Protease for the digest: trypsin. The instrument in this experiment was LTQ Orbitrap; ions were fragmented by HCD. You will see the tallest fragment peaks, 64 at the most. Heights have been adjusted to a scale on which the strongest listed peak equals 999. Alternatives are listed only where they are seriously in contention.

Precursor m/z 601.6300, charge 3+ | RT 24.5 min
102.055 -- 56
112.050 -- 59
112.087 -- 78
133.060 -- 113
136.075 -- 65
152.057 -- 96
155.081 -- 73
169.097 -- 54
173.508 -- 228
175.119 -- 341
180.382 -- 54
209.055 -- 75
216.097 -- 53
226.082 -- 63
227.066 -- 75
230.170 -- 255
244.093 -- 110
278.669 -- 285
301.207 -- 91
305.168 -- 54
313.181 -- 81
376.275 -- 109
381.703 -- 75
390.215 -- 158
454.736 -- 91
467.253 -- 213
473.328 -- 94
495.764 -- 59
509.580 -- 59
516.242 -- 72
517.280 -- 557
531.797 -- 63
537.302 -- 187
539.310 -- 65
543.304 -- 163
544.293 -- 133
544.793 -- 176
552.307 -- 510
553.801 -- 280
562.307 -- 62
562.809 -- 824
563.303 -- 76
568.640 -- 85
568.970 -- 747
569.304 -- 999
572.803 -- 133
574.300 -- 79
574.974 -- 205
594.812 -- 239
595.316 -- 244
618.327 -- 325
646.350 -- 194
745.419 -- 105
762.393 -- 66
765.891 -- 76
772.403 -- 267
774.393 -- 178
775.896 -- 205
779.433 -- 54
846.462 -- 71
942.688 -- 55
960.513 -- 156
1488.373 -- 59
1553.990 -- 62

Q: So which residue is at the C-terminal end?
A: R = arginine.

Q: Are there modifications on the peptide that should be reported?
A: Yes. Modification(s): a TMT 6/10/11-plex tag on the N-terminus and phosphorylation on S11.

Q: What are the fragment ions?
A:
mz,ion
175.119,y1 +R
278.669,y4++ +PQR
516.242,y9++
301.207,b1 +[TMT6plex]-A
517.280,b3 +TD
618.327,b4 +T
772.403,b6 +PG
539.310,y4-NH3
313.181,y5-H3PO4++
779.433,y7-H3PO4
390.215,y7-H3PO4++
467.253,y9-H3PO4++
495.764,y10-H3PO4++
544.293,y11-H3PO4++
594.812,y12-H3PO4++
765.891,b14-H3PO4++
568.970,p-H3PO4+++
112.087,imm(R-NH3)
230.170,cleaved tag
544.793,y11-H3PO4++ 13C
569.304,p-H3PO4+++ 13C
595.316,y12-H3PO4++ 13C

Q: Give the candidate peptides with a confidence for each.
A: [TMT6plex]-ATDTPGPGPGS[Phospho]PQRR (secure, 99%)